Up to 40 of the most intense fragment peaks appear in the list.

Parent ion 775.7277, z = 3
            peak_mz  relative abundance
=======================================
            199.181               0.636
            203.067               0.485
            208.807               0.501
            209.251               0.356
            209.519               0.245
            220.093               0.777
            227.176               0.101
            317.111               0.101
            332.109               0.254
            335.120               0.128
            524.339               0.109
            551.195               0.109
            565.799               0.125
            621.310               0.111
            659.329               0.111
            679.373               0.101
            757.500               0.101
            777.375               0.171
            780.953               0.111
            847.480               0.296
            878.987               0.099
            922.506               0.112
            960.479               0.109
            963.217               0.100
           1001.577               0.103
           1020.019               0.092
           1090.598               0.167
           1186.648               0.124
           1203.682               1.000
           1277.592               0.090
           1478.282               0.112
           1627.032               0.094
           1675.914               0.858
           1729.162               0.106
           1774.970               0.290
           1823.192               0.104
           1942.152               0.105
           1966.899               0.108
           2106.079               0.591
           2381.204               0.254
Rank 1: LIQQNHIGSVIKQTDVSEDSN (confidence 0.90)
Chemical formula: C97H161N29O37; Calculated mass: 2324.1608 Da; Mass error: +0.2 ppm; Matched intensity: 65%; Cleavages seen: 9 of 20; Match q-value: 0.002; Neutral mass: 2324.161 Da
Interpreted peaks:
1203.682 b11
1675.914 b15
220.093 y2
199.181 a2
2106.079 b19
203.067 y2-NH3
847.480 b7
1774.970 b16
332.109 int SED
1090.598 b10
335.120 y3
1186.648 b11-NH3
922.506 b17-H2O^2+
780.953 b14^2+
551.195 y5
227.176 b2
317.111 y3-H2O
878.987 b16-H2O^2+

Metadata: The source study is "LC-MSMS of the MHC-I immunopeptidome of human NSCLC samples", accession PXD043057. Sample source (organism): Homo sapiens. Sample preparation did not include digestion with a protease. Note that the instrument was orbitrap.